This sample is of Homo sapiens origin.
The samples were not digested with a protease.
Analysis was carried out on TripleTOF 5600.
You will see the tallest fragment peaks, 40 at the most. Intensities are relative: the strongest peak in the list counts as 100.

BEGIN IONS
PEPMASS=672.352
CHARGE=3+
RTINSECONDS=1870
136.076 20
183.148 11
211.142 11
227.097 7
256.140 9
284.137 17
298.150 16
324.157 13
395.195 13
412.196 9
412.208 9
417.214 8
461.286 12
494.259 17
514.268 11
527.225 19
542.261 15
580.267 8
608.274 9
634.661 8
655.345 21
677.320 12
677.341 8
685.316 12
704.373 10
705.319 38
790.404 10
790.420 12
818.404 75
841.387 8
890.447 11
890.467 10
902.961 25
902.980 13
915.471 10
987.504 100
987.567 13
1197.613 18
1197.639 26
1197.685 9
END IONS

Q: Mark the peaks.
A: 461.286 y3 +WKK | 704.373 y5 +QD | 890.447 y6 +W | 987.504 y7 +P | 494.259 y7^2 | 1197.639 y9 +PI | 902.961 y14^2 | 634.661 y15^3 +P | 211.142 b2 +LP | 655.345 b6 | 818.404 b7 +Y | 915.471 b8 +P | 183.148 a2 | 790.420 a7 | 256.140 internal-PW-CO | 284.137 internal-PW | 324.157 internal-PPE | 395.195 internal-PPEA | 412.196 internal-PWQ | 527.225 internal-PWQD | 542.261 internal-PPEAF | 608.274 internal-PEAFY | 705.319 internal-PPEAFY | 841.387 internal-PWQDWK | 136.076 imm. Y

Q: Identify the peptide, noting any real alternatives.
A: LPPEAFYPIPWQDWKK
Estimated probability: 99%